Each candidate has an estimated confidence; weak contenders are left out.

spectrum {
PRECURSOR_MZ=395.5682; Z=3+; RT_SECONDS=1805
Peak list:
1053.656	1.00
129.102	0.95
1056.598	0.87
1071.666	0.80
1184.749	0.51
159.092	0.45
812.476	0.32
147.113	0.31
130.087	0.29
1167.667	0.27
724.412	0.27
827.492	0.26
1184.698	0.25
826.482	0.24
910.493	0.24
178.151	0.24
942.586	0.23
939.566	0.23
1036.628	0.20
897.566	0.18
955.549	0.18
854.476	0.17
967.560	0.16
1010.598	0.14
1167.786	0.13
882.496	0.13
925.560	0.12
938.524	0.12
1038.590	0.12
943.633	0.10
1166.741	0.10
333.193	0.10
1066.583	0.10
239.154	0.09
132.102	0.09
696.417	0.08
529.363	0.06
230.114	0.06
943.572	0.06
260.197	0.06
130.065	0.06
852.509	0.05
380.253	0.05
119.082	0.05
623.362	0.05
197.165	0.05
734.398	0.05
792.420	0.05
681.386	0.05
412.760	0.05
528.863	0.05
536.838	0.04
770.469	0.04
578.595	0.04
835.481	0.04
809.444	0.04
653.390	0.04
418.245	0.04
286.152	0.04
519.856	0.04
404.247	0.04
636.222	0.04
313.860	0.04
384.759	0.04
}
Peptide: KTQGPRALWK, 99%
Error: +0.2 ppm | Organism: Homo sapiens | Order not fixed by the main ion series: P5-L8
Peaks accounted for:
y1 147.113
y2 333.193
y6 770.469
y7 827.492
y8 955.549
y9 1056.598
b8 852.509
b9 1038.590
y1-H2O 129.102
y1-NH3 130.087
y8-NH3 938.524
b8-NH3 835.481
b8-NH3++ 418.245
a9 1010.598
precursor 1184.698
imm. W 159.092

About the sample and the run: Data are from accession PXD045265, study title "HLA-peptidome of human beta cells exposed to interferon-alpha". The sample was obtained from Homo sapiens. Recorded for this sample: strain: ECN90 beta-cell line; material: pancreatic beta cells; treatment: interferon-alpha; fraction: odd HPLC fractions pool. A protease was not used on the sample before the peptides were measured. Measured on Q Exactive HF.